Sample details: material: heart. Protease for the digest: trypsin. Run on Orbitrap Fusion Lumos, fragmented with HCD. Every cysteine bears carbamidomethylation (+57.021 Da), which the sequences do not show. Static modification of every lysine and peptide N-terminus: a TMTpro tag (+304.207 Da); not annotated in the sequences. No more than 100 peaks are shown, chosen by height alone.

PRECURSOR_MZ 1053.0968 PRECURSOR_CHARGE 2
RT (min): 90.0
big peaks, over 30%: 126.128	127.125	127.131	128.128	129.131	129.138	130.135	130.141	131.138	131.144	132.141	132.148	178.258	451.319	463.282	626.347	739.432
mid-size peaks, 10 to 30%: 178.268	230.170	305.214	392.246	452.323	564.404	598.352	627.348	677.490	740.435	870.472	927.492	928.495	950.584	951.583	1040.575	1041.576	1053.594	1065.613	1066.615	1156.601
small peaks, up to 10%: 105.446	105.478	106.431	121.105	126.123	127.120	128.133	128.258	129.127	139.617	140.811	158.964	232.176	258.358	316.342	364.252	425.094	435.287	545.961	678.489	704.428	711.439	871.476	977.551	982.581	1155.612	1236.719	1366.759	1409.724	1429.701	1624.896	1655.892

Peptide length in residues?
14 residues.

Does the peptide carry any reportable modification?
Yes, the peptide is modified: deamidation on N8.

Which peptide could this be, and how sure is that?
#1 SAYLMGLN[+0.9840]SADLLK	0.99

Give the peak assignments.
* 126.123 = reporter
* 126.128 = reporter
* 127.120 = reporter
* 127.125 = reporter
* 127.131 = reporter
* 128.128 = reporter
* 128.133 = reporter
* 129.127 = reporter
* 129.131 = reporter
* 129.138 = reporter
* 130.135 = reporter
* 130.141 = reporter
* 131.138 = reporter
* 131.144 = reporter
* 132.141 = reporter
* 132.148 = reporter
* 305.214 = tag ion
* 364.252 = a1
* 392.246 = b1
* 435.287 = a2
* 451.319 = y1
* 452.323 = y1 iso1
* 463.282 = b2
* 564.404 = y2
* 598.352 = a3
* 626.347 = b3
* 627.348 = b3 iso1
* 677.490 = y3
* 678.489 = y3 iso1
* 711.439 = a4
* 739.432 = b4
* 740.435 = b4 iso1
* 870.472 = b5
* 871.476 = b5 iso1
* 927.492 = b6
* 928.495 = b6 iso1
* 950.584 = y6
* 951.583 = y6 iso1
* 1040.575 = b7
* 1041.576 = b7 iso1
* 1065.613 = y7
* 1066.615 = y7 iso1
* 1155.612 = b8
* 1366.759 = y10
* 1624.896 = y12-H2O

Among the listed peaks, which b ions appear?
b1, b2, b3, b4, b5, b6, b7 and b8.